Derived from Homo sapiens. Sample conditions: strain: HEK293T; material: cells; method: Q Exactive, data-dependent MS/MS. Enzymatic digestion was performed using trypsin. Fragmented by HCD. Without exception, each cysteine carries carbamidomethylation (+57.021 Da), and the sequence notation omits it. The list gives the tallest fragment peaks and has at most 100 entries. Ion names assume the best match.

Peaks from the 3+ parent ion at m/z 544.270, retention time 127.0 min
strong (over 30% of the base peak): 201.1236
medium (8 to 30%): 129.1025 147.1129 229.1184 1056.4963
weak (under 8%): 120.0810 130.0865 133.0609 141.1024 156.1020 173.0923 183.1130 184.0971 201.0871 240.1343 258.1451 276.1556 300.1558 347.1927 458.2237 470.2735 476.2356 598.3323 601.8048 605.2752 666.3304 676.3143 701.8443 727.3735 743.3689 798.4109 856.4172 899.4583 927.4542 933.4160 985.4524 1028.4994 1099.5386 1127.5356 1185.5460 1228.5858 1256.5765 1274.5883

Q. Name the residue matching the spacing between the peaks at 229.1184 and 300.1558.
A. Observed difference: 71.0374. Matching residue: alanine (A). Residue mass: 71.0371.

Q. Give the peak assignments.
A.
147.11	y1
276.16	y2
347.19	y3
476.24	y4
605.28	y5
676.31	y6
933.42	y8
601.80	y10++
666.33	y11++
701.84	y12++
229.12	b2
300.16	b3
129.10	y1-H2O
130.09	y1-NH3
258.15	y2-H2O
458.22	y4-H2O
201.12	a2
173.09	int. AE-CO
201.09	int. AE
470.27	int. AELR

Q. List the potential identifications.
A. DIAELRQEAEEAEK - very high

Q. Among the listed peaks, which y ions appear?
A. y1, y2, y3, y4, y5, y6, y8, y10, y11 and y12.